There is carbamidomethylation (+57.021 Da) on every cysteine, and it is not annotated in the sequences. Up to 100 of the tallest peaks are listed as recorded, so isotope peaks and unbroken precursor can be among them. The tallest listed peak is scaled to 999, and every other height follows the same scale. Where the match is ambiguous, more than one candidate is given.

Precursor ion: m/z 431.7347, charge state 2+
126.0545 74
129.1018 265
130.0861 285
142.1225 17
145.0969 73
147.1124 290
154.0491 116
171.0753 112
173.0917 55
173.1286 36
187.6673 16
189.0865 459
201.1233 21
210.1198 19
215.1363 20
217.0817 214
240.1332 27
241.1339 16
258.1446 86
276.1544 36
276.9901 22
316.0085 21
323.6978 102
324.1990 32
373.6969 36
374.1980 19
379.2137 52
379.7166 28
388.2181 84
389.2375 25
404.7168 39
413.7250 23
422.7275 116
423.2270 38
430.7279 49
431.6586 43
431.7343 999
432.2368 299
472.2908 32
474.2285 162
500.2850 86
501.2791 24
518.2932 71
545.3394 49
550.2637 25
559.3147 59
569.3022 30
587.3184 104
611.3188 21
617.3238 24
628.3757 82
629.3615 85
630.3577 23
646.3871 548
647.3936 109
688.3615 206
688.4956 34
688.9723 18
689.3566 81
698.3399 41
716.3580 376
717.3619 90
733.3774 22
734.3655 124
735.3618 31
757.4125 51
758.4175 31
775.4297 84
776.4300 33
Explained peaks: 147.1124 y1 +K, 276.1544 y2 +E, 389.2375 y3 +I, 545.3394 y4 +R, 646.3871 y5 +T, 323.6978 y5^2, 775.4297 y6 +E, 388.2181 y6^2, 217.0817 b2 +SE, 474.2285 b4 +TR, 587.3184 b5 +I, 716.3580 b6 +E, 129.1018 y1-18, 130.0861 y1-17, 258.1446 y2-18, 628.3757 y5-18, 629.3615 y5-17, 757.4125 y6-18, 379.2137 y6-18^2, 569.3022 b5-18, 698.3399 b6-18, 189.0865 a2, 559.3147 a5, 688.3615 a6, 422.7275 p-18^2, 431.7343 p^2, 500.2850 int(ETRI), 324.1990 y5^2 iso1, 379.7166 y6-18^2 iso1, 423.2270 p-18^2 iso1, 432.2368 p^2 iso1, 647.3936 y5 iso1, 717.3619 b6 iso1, 758.4175 y6-18 iso1, 776.4300 y6 iso1
What it could be:
* SETRIEK | secure
Theoretical neutral mass: 861.4556 Da
Mass error: -0.9 ppm
Bonds covered: 6 of 6
Peptide ends: one end was not made by the enzyme

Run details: The study's record names Homo sapiens and Mus musculus. Recorded for this sample: strain: C57BL/6; material: cerebellum; genotype: wild type; extract: whole tissue lysate (8 M urea); method: Orbitrap Exploris 480. Protein cleavage by trypsin. Fragmentation: HCD.